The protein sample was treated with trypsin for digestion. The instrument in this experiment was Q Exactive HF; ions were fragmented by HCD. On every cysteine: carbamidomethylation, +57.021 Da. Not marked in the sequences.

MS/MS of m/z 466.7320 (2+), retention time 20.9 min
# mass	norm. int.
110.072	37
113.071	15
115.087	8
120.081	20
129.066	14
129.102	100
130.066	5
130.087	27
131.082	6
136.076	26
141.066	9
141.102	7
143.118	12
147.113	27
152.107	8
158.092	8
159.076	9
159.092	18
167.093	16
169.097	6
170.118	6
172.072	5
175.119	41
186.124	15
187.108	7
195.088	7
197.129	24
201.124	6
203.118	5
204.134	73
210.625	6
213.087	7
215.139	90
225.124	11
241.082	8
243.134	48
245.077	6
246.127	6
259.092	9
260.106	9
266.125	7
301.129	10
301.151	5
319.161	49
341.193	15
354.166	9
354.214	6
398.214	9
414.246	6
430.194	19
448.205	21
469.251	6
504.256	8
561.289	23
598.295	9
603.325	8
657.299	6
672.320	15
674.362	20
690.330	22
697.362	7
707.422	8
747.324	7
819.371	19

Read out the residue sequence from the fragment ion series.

The precursor ion at m/z 466.7320 carries charge 2+, so its neutral mass is 931.449 Da.

y ladder as read from the C-terminus, with water plus a proton (19.018) as the base:
y1 147.113: +128.095 = K
y2 204.134: +57.021 = G
y3 319.161: +115.027 = D
y4 448.205: +129.044 = E
y5 561.289: +113.084 = L/I
y6 690.330: +129.041 = E
y7 819.371: +129.041 = E
Last y ion to whole peptide (MH+): 113.09 = L/I

For the matched peptide, LEELEDGK, the calculated mass is 931.450 Da. Caveat: nothing in these steps tells L from I.

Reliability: 0.99
Peak labels: 129.102 y1-H2O; 130.087 y1-NH3; 147.113 y1; 186.124 y2-H2O; 187.108 y2-NH3; 204.134 y2; 215.139 a2; 225.124 b2-H2O; 241.082 int EE-H2O; 243.134 b2; 245.077 int ED; 259.092 int EE; 301.151 y3-H2O; 319.161 y3; 354.166 b3-H2O; 430.194 y4-H2O; 448.205 y4; 561.289 y5; 672.320 y6-H2O; 690.330 y6; 819.371 y7